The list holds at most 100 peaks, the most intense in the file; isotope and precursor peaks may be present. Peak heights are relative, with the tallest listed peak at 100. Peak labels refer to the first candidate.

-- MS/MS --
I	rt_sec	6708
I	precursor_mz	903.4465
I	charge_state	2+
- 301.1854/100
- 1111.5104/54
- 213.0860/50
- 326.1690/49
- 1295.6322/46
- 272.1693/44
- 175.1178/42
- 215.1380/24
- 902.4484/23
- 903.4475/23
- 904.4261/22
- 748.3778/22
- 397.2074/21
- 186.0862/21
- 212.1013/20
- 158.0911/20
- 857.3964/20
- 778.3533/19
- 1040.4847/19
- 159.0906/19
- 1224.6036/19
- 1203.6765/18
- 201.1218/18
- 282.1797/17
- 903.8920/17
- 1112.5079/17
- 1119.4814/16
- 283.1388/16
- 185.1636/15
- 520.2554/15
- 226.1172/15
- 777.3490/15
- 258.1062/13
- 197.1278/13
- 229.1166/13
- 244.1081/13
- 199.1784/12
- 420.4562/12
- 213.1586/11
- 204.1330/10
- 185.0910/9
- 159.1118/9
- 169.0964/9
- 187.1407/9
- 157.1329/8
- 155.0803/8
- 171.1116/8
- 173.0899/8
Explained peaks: 204.13 is y2 +GK; 301.19 is y3 +P; 748.38 is y6 +HYF; 1040.48 is y8 +YE; 1111.51 is y9 +A; 1224.60 is y10 +L; 1295.63 is y11 +A; 186.09 is b2 +NA; 283.14 is b3 +P; 158.09 is a2; 903.45 is parent++; 326.17 is int PDL; 397.21 is int APDL; 1112.51 is y9 iso1
Likeliest peptide: NAPDLALAYEHYFPGK, 99%
Calculated monoisotopic mass: 1804.8784 Da | Explained intensity: 43% | Cleavage: one end was not made by the enzyme | Order not shown by the fragments: N1-A2, D4-L5, Y9-E10, H11-F13, G15-K16

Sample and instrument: Digestion of the proteins employed trypsin. Instrument | Q Exactive.